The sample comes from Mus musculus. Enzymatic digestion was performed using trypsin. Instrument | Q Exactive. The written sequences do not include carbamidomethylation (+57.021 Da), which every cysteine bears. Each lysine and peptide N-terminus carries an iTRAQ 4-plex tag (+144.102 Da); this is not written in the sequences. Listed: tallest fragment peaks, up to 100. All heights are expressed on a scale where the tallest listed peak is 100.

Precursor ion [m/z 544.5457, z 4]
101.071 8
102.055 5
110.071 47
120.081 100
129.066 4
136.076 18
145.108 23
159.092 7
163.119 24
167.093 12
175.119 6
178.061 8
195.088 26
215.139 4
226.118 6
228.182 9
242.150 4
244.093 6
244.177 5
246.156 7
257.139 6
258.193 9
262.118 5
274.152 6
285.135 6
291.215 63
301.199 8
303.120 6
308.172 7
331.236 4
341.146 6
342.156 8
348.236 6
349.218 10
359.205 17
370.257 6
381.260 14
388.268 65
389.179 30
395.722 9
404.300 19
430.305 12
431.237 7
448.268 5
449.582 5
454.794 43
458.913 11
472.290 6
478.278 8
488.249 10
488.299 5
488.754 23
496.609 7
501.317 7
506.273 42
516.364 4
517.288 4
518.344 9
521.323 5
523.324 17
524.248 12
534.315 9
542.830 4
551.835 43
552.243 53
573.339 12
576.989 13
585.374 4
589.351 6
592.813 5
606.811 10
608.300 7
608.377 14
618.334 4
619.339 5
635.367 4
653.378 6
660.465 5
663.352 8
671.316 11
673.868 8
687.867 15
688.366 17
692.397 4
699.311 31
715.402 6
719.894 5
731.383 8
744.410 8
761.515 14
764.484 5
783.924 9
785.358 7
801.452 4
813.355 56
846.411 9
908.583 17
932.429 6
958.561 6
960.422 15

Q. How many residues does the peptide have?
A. It has 14 residues.

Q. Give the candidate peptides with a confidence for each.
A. EDYFNFLGHFTKPK - high, 99%

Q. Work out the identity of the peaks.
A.
Imm-E: 102.06
Imm-H: 110.07
Imm-F: 120.08
Imm-Y: 136.08
cleaved tag: 145.11
internal GH-28: 167.09
internal GH: 195.09
a1: 246.16
internal HF-28: 257.14
internal FN: 262.12
b1: 274.15
internal HF: 285.14
y1: 291.22
internal LGH: 308.17
internal GHF: 342.16
y6(3+): 349.22
y2-18: 370.26
y4(2+): 381.26
y2: 388.27
b2: 389.18
y5(2+): 454.79
internal FTK: 521.32
y6(2+): 523.32
a3: 524.25
y7-18(2+): 542.83
y7(2+): 551.84
b3: 552.24
y8(2+): 608.38
y3: 660.47
a4: 671.32
b4: 699.31
y4: 761.52
a5: 785.36
b5: 813.36
y5: 908.58
a6: 932.43
b6: 960.42

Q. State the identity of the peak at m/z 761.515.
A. m/z 761.515 is y4: the last 4 residues (TKPK), charge 1+.

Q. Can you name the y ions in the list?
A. y1, y2, y3, y4, y5, y6, y7 and y8.

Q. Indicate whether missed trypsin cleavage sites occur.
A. None present.